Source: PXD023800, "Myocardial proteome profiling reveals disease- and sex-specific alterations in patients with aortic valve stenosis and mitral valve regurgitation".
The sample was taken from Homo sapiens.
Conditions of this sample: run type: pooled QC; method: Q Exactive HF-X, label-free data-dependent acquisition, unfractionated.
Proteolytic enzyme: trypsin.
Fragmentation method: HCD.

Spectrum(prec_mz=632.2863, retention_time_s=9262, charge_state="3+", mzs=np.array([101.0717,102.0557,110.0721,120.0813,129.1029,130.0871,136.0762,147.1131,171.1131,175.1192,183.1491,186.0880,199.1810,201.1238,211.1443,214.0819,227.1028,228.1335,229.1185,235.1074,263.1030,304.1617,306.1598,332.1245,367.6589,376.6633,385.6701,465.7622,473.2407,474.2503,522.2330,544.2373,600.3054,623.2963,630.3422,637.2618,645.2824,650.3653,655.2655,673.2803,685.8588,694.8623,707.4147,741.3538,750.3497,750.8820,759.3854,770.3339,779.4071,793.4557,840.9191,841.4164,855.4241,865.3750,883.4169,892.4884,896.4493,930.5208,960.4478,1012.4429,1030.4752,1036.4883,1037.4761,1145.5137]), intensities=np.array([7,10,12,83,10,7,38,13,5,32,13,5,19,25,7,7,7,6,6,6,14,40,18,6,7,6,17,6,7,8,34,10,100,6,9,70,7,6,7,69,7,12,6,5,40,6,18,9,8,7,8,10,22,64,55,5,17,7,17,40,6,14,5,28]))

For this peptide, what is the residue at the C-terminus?
Arginine, i.e. R.

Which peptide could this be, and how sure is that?
EREEEPLFDIDSEMR, confident, 99%

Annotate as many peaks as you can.
102.0557 [a1], 120.0813 [imm(F)], 175.1192 [y1], 183.1491 [internal-PL-CO], 201.1238 [internal-DI-CO], 211.1443 [internal-PL], 227.1028 [internal-EP], 229.1185 [internal-DI], 235.1074 [internal-FD-CO], 263.1030 [internal-FD], 306.1598 [y2], 376.6633 [b6-H2O^2], 385.6701 [b6^2], 473.2407 [internal-PLFD], 522.2330 [y4], 544.2373 [b4], 637.2618 [y5], 645.2824 [a5], 655.2655 [b5-H2O], 673.2803 [b5], 750.3497 [y6], 770.3339 [b6], 855.4241 [a7], 865.3750 [y7], 883.4169 [b7], 1012.4429 [y8], 1145.5137 [b9]

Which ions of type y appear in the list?
y1, y2, y4, y5, y6, y7 and y8.